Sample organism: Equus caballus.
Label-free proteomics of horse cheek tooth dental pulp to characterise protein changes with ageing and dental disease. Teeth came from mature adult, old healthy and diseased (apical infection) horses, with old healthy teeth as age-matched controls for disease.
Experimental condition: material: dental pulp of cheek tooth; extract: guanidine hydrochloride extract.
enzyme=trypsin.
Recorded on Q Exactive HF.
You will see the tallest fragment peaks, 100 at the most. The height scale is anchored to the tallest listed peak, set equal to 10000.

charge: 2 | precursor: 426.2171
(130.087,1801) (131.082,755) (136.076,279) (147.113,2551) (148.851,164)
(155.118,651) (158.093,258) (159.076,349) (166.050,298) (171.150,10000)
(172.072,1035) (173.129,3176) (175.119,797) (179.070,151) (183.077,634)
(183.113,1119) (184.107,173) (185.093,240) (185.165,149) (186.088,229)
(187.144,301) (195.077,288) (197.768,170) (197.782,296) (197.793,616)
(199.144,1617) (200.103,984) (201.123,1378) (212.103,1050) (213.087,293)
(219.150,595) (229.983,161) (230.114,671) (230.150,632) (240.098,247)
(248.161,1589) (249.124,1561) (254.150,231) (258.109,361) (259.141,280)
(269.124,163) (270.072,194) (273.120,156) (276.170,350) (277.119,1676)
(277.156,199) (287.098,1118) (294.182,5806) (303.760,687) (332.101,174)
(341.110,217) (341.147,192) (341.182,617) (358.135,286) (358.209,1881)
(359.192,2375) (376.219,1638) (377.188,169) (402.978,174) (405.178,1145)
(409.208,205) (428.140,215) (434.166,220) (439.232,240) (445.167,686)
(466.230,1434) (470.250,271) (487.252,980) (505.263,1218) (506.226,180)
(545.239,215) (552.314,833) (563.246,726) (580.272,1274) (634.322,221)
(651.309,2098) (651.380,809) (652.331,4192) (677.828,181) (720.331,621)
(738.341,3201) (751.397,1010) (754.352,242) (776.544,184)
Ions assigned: 147.113 y1+ | 294.182 y2+ | 409.208 y3+ | 466.230 y4+ | 580.272 y5+ | 651.309 y6+ | 738.341 y7+ | 201.123 b2+ | 130.087 y1-NH3+ | 276.170 y2-H2O+ | 277.156 y2-NH3+ | 563.246 y5-NH3+ | 720.331 y7-H2O+ | 183.113 b2-H2O+ | 254.150 b3-H2O+ | 173.129 a2+ | 273.120 int SAN | 287.098 int NGD | 358.135 int ANGD | 434.166 int NGDF
Candidate peptides:
  LSANGDFK, 99%
Calculated mass: 850.4185 Da
Share of listed intensity explained: 35%
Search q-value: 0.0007